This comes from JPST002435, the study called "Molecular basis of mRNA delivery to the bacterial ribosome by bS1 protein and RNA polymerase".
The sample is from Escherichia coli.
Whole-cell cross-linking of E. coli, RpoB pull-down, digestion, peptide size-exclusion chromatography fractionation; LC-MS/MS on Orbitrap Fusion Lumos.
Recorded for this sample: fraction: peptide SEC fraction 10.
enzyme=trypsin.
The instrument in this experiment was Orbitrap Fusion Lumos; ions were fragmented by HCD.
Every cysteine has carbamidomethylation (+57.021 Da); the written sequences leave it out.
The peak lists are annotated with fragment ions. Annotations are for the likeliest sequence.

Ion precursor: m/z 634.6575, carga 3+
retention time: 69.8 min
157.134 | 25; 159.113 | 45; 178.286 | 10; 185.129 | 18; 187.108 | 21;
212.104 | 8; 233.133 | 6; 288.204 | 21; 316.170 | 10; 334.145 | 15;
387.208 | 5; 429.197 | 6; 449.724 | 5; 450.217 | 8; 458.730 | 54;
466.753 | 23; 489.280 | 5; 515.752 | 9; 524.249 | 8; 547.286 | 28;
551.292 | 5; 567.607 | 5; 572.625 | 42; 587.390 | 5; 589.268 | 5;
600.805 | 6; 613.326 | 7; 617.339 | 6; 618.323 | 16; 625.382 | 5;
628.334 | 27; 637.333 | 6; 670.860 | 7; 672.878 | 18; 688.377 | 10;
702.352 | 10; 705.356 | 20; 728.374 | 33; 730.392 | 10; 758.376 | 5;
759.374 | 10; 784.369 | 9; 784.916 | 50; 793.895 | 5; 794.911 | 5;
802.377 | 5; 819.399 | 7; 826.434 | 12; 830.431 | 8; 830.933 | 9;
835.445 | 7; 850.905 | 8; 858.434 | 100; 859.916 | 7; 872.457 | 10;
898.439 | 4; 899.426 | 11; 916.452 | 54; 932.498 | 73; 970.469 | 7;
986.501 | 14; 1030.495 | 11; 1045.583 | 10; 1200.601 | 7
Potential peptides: none found